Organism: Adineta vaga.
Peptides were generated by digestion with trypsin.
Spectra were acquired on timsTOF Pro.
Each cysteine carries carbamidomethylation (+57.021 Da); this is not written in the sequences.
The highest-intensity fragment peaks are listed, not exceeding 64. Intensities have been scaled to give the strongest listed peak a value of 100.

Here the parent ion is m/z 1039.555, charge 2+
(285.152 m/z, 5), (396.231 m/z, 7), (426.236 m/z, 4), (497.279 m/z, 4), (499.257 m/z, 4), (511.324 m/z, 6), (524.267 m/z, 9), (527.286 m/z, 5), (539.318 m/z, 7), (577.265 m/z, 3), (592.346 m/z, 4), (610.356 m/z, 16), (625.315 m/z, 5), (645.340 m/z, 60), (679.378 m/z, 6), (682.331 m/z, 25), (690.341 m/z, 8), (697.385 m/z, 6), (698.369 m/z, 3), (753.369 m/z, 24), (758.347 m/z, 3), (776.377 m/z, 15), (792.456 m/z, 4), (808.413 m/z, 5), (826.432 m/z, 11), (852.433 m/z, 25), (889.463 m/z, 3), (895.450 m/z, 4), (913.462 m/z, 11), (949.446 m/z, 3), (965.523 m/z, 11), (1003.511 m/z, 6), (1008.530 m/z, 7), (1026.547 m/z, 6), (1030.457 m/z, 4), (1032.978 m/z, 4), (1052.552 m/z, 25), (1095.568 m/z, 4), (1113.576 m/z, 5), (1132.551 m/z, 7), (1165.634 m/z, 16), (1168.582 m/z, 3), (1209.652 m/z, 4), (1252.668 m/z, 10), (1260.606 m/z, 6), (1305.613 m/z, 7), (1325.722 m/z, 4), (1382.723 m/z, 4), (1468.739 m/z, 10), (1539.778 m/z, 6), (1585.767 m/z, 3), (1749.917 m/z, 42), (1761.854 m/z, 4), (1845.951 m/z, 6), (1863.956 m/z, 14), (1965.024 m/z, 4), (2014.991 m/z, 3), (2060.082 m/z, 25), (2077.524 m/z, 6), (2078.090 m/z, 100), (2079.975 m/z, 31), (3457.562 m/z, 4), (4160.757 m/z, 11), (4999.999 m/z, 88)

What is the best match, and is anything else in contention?
ITNPIASESISIVAGTWYR
Chance of being right: 0.99
Next best: none in contention

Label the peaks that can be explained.
prec: 2078.090
y16: 1749.917
y5: 682.331
y9: 1052.552
y7: 852.433
y6: 753.369
b6: 610.356
y10: 1165.634
y17: 1863.956
b9: 913.462
y8: 965.523
b8: 826.432
y13: 1468.739
y11: 1252.668
y3: 524.267
b5: 539.318
b10-18: 1008.530
y17-18: 1845.951
y14: 1539.778
b7: 697.385
a5: 511.324
b10: 1026.547
b7-18: 679.378
y4: 625.315
b8-18: 808.413
b11: 1113.576
b4: 426.236
b13: 1325.722
b9-18: 895.450
y18: 1965.024
b6-18: 592.346
b11-18: 1095.568
b12-17: 1209.652

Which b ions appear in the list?
b4, b5, b6, b7, b8, b9, b10, b11 and b13.

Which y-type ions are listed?
y3, y4, y5, y6, y7, y8, y9, y10, y11, y13, y14, y16, y17 and y18.

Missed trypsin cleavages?
Zero missed sites.

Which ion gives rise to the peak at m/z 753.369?
The annotation at m/z 753.369 is y6, which stands for the last 6 residues (AGTWYR), charge 1+.